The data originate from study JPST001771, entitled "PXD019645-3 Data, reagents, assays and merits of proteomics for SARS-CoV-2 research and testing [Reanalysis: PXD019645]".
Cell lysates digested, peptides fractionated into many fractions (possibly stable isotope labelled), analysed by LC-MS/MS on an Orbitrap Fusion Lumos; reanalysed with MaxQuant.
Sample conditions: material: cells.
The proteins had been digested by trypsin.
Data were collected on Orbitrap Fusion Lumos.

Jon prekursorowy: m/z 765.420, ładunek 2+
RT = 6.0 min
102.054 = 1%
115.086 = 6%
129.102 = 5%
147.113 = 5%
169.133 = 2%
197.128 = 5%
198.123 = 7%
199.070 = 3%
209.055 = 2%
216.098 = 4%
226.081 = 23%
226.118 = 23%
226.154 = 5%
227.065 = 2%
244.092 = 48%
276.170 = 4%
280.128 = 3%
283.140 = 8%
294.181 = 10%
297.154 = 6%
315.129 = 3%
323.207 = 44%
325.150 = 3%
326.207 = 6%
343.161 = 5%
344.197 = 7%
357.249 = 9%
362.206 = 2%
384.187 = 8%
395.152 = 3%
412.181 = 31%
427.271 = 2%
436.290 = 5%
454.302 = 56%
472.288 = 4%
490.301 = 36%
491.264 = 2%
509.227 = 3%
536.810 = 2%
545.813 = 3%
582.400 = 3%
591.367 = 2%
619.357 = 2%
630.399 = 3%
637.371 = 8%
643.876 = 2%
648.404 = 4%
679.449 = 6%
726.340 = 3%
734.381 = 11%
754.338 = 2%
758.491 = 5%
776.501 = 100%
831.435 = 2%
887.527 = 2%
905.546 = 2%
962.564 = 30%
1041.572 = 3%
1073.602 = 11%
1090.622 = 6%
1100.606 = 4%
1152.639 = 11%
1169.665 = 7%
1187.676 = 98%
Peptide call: ENVPQGEPPKPPLK
Conf.: firm, 99%
Other contenders: nothing close
Modified residues: none; Formula: C69H112N18O21; Monoisotopic mass: 1528.8249 Da; Observed mass: 1528.825 Da; Order taken from the database: E1-N2, P12-L13
Peak assignments: {"y1": 147.113, "y3": 357.249, "y4": 454.302, "y5": 582.400, "y6": 679.449, "y7": 776.501, "y8": 905.546, "y9": 962.564, "y10": 1090.622, "y10++": 545.813, "y11": 1187.676, "y12++": 643.876, "b2": 244.092, "b3": 343.161, "b7": 754.338, "y1-H2O": 129.102, "y4-H2O": 436.290, "y8-H2O": 887.527, "y10-NH3": 1073.602, "y10-H2O++": 536.810, "y11-H2O": 1169.665, "b2-H2O": 226.081, "b2-NH3": 227.065, "b3-H2O": 325.150, "a1": 102.054, "a2": 216.098, "a7": 726.340, "int(VP-CO)": 169.133, "int(VP)": 197.128, "int(PQ-CO)": 198.123, "int(PQ)": 226.118, "int(PK)": 226.154, "int(PQG)": 283.140, "int(QGE)": 315.129, "int(PPK)": 323.207, "int(PQGE)": 412.181, "int(PPKPPL)": 630.399}